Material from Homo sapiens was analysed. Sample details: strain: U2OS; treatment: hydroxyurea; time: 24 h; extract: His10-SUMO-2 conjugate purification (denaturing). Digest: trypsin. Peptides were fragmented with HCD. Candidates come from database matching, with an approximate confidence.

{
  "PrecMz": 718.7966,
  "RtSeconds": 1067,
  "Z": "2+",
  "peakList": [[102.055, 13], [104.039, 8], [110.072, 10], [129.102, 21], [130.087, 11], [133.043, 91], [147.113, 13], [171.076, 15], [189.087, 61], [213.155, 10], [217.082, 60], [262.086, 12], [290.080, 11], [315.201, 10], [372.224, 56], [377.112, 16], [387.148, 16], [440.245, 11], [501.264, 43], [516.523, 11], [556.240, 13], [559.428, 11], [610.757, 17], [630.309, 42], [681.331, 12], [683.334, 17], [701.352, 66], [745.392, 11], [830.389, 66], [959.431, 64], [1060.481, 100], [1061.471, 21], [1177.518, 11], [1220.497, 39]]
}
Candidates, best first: {"SEC(cam)TEEAEEGPAK": "99%"}
Elemental formula: C56H89N15O27S
Calculated mass: 1435.5773 Da
Error: +0.9 ppm
Explained intensity: 81%
Bonds covered: 10 of 12
Order taken from the database: S1-E2, P11-A12
Assignments:
Imm-E: 102.055
y1-H2O: 129.102
y1-NH3: 130.087
Imm-C(cam): 133.043
y1: 147.113
a2: 189.087
b2: 217.082
internal-C(cam)T: 262.086
internal-EC(cam): 290.080
y3: 315.201
y4: 372.224
b3: 377.112
internal-AEEG: 387.148
y5: 501.264
y11++: 610.757
y6: 630.309
y7-H2O: 683.334
y7: 701.352
y8: 830.389
y9: 959.431
y10: 1060.481